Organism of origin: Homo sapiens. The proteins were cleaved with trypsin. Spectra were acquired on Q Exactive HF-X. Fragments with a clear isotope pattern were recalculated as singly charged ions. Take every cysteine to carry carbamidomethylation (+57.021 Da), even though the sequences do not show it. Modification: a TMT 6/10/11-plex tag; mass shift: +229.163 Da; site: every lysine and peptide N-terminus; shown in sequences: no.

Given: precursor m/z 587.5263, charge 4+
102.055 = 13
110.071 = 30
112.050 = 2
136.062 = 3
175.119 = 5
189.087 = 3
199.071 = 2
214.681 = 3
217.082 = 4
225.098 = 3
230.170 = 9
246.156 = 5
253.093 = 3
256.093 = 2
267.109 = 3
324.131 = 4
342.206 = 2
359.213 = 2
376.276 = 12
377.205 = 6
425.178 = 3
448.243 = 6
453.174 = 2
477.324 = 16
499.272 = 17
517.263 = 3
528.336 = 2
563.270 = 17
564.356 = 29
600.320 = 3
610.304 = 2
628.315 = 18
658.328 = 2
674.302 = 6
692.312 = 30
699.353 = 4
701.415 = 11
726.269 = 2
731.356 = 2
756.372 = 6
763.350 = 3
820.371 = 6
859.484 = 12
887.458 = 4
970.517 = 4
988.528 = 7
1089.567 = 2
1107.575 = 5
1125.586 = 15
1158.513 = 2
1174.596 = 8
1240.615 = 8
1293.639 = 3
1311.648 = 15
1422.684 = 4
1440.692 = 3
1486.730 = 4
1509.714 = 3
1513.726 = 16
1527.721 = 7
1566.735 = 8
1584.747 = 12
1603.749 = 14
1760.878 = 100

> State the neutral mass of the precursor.
2346.076 Da, where the mass equals 4 times (m/z − 1.00728).

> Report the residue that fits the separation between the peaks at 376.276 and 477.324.
Between the peaks lies a gap of 101.048, matching threonine (T), for which the residue mass is 101.048.

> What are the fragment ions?
102.055 is immonium E, 110.071 is immonium H, 189.087 is ST internal, 199.071 is SE-H2O internal, 217.082 is SE internal, 225.098 is HS internal, 230.170 is intact tag, 253.093 is DH internal, 267.109 is HE internal, 324.131 is ADH internal, 342.206 is y4-H2O++, 376.276 is y1, 377.205 is b1, 425.178 is HEGT internal, 448.243 is b2, 453.174 is EADH internal, 477.324 is y2, 499.272 is b3-CH4SO, 563.270 is b3, 564.356 is y3, 628.315 is b4-CH4SO, 674.302 is b4-H2O, 692.312 is b4, 699.353 is b5-CH4SO, 701.415 is y4, 756.372 is b6-CH4SO, 763.350 is b5, 820.371 is b6, 859.484 is y6, 970.517 is y7-H2O, 988.528 is y7, 1107.575 is y8-H2O, 1125.586 is y8, 1158.513 is b10-CH4SO, 1240.615 is y9, 1293.639 is y10-H2O, 1311.648 is y10, 1422.684 is y11-H2O, 1440.692 is y11, 1509.714 is y12-H2O, 1527.721 is y12, 1566.735 is y13-H2O, 1584.747 is y13

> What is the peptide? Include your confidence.
M(+15.99)ADEAGSEADHEGTHSTK
P(correct): 99%